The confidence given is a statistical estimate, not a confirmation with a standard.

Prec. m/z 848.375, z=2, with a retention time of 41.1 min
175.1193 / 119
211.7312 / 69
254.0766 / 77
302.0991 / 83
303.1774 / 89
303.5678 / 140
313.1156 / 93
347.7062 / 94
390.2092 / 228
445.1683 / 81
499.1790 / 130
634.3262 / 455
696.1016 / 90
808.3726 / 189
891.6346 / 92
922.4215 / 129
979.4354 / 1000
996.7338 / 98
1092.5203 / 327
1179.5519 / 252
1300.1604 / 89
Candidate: AGSDGESIGNC[Propionamide]PFSQR
Assignment confidence: 99%
Other contenders: none close
Modified residues: propionamide on C11
Formula: C68H106N22O27S
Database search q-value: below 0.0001
Neutral mass: 1694.735 Da
Order not fixed by the main ion series: A1-E6, P12-F13
Fragment matches:
175.1193 / 119 y1
211.7312 / 69 none
254.0766 / 77 none
302.0991 / 83 int. DGE
303.1774 / 89 y2
303.5678 / 140 none
313.1156 / 93 b4-H2O
347.7062 / 94 none
390.2092 / 228 y3
445.1683 / 81 none
499.1790 / 130 b6-H2O
634.3262 / 455 y5
696.1016 / 90 none
808.3726 / 189 y6
891.6346 / 92 none
922.4215 / 129 y7
979.4354 / 1000 y8
996.7338 / 98 none
1092.5203 / 327 y9
1179.5519 / 252 y10
1300.1604 / 89 none

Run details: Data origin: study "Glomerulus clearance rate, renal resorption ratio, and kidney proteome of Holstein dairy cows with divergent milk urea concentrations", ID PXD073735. Sample species: Bos taurus. Recorded for this sample: strain: German Holstein; material: kidney cortex and medulla; medium: total mixed ration, 15% crude protein. Protease for the digest: trypsin. The instrument in this experiment was Q Exactive HF.